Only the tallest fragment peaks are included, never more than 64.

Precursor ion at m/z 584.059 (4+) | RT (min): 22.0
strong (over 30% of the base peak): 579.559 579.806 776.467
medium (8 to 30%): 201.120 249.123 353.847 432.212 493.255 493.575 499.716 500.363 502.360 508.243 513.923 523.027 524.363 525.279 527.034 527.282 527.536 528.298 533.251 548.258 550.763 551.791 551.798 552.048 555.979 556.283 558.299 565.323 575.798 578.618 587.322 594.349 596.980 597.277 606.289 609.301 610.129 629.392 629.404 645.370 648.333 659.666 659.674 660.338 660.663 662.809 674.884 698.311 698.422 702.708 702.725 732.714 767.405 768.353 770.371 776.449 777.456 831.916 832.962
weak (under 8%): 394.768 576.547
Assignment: EVKGEEKGENQNSKFEVRLL
How sure: 0.90
Modifications: none
Monoisotopic mass: 2332.2023 Da
Intensity explained: 48%
Cleavages seen: 8 of 19
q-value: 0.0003
Protein match: Secretogranin-1 (Chgb, P16014)
Taxon: Mus musculus
Explained peaks: a2 at 201.120 | y4 at 500.363 | y18^4 at 527.034 | y18^4+i at 527.282 | y18^4+2i at 527.536 | b10^2 at 550.763 | y19^4 at 551.798 | y19^4+i at 552.048 | parent-H2O^4 at 579.559 | parent-NH3^4 at 579.806 | b11-NH3^2 at 606.289 | y5 at 629.392 | y17^3 at 659.674 | b12-H2O^2 at 662.809 | y13^2 at 767.405 | b14-H2O^2 at 770.371 | y6 at 776.467

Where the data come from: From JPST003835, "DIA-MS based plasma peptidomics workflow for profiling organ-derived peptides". Sample organism: Mus musculus. Conditions of this sample: material: hippocampus; extract: endogenous peptide extract. There was no protease digestion in this experiment. Instrument: timsTOF HT.